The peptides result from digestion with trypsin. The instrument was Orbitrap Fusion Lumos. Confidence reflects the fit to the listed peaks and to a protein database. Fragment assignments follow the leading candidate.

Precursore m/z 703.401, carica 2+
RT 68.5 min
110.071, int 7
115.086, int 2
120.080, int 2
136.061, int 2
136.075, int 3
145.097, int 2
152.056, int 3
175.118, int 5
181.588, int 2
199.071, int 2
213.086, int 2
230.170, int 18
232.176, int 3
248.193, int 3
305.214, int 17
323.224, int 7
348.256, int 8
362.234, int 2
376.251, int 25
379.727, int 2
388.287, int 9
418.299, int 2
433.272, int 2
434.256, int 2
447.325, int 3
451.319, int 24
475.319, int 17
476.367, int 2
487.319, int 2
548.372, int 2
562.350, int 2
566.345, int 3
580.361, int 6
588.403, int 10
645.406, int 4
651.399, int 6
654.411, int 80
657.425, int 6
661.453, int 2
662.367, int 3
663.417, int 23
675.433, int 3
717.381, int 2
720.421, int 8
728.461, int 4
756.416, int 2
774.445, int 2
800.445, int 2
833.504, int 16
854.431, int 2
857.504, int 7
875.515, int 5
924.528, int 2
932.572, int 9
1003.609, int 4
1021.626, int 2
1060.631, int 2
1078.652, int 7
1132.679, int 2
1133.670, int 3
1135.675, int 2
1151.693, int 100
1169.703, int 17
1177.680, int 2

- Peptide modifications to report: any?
  Yes, it bears a TMTpro tag on the N-terminus, phosphorylation on S4 and a TMTpro tag on K7.

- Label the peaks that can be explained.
  - y1+, 451.319
- y2+, 580.361
- y3+, 651.399
- b1+, 376.251
- b2+, 475.319
- b3+, 588.403
- y2-H2O+, 562.350
- y4-H3PO4+, 720.421
- y5-H3PO4+, 833.504
- y6-H3PO4+, 932.572
- b4-H3PO4+, 657.425
- b5-H3PO4+, 728.461
- b6-H3PO4+, 857.504
- a1+, 348.256
- a2+, 447.325
- prec-H3PO4++, 654.411
- intact tag, 305.214

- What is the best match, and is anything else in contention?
  [TMTpro]-AVLS[Phospho]AEK[TMTpro] [confident, 99%]

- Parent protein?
  Serpin H1 (Serpinh1, P19324), residues 94 to 100 (other genes whose proteins hold it: 1).